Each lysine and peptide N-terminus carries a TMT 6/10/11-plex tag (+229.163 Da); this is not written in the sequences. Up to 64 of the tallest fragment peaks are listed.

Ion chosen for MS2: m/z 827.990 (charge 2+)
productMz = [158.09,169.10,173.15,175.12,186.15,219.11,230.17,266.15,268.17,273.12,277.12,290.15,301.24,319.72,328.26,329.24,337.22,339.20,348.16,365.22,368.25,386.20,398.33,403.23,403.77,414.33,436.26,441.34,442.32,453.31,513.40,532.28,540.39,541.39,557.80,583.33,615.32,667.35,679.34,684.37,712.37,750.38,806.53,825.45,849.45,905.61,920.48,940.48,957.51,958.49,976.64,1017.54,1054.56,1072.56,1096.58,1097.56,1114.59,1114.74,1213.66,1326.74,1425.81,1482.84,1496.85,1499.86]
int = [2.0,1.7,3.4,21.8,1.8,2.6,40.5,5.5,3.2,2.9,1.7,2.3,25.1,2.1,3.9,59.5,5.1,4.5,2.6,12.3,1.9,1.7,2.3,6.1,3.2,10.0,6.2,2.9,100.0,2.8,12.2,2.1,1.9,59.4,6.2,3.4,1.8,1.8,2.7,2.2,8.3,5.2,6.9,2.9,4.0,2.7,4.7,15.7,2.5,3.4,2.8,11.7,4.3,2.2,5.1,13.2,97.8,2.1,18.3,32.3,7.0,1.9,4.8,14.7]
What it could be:
1) VLVPPAVAFELDR - 0.99
Mods: only the fixed ones | Chemical formula: C75[13C]4H128N17[15N]O20 | Monoisotopic mass: 1653.9657 Da | Intensity explained: 85% | Stretches of unproven order: none
Interpreted peaks: y1-NH3+ 158.09, int. PA 169.10, y1+ 175.12, int. AF 219.11, tag ion 230.17, int. PPA 266.15, int. PAV 268.17, y2-NH3+ 273.12, int. FE 277.12, y2+ 290.15, a1+ 301.24, b1+ 329.24, int. PAVA 339.20, int. AFE 348.16, int. VPPA 365.22, y3-NH3+ 386.20, y3+ 403.23, a2+ 414.33, int. PPAVA 436.26, b2+ 442.32, a3+ 513.40, y4+ 532.28, b3+ 541.39, y10++ 557.80, int. PPAVAF 583.33, int. PAVAFE 615.32, y5+ 679.34, y6+ 750.38, b6+ 806.53, y7+ 849.45, b7+ 905.61, y8+ 920.48, b8+ 976.64, y9+ 1017.54, y10-H2O+ 1096.58, y10-NH3+ 1097.56, y10+ 1114.59, y11+ 1213.66, y12+ 1326.74

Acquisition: The specimen is from Canis lupus familiaris. Sample details: strain: MDCK-II. The digesting enzyme was trypsin. Instrument of acquisition: Orbitrap Fusion Lumos.